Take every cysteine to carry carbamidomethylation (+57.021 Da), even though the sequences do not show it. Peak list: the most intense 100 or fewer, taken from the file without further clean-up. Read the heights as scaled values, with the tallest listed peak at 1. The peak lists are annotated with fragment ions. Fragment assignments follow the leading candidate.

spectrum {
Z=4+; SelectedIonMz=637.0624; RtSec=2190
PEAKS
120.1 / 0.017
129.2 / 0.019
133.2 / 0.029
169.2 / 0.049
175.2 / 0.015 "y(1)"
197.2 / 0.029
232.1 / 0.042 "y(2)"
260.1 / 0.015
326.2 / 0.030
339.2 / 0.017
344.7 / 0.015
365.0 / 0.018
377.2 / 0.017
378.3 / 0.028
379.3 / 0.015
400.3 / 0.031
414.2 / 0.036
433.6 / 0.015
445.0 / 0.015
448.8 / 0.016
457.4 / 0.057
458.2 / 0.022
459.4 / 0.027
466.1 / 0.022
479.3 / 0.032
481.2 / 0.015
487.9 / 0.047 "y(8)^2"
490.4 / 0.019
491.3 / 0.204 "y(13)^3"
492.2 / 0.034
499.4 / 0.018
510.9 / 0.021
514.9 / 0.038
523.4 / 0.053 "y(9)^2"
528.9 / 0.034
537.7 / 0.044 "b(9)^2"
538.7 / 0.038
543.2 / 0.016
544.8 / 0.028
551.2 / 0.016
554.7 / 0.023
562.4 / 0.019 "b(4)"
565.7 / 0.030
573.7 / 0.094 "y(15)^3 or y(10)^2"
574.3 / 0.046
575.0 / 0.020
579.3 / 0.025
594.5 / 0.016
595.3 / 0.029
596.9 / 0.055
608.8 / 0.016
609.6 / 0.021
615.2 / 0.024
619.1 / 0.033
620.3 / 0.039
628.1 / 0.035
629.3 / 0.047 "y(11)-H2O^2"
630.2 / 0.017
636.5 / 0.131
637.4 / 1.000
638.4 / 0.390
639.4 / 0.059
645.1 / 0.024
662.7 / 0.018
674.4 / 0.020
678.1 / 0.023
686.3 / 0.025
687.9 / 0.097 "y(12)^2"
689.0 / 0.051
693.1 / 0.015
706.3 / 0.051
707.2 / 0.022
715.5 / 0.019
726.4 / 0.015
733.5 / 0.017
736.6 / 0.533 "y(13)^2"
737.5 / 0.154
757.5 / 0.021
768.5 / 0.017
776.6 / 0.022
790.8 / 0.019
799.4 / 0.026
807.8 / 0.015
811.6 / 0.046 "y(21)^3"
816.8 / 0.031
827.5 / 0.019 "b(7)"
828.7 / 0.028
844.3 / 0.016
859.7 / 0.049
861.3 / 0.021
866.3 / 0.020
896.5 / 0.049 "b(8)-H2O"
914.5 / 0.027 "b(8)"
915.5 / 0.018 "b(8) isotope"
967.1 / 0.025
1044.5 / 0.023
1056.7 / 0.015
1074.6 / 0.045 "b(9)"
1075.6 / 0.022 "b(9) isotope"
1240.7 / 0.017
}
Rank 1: IYREPPASCPVETAPSCRLEGR (99%)
Modified residues: only the fixed ones
Elemental formula: C107H173N33O35S2
Precursor mass error: -0.3 ppm
Share of listed intensity explained: 28%
Bonds covered: 10 of 21
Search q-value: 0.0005
Neutral mass: 2544.220 Da

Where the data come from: The sample was taken from Methylorubrum extorquens PA1. Protein digestion was performed with trypsin. Peptides were fragmented with HCD and the spectra were recorded on Orbitrap Fusion. MS2 resolution: low (0.5 m/z tolerance).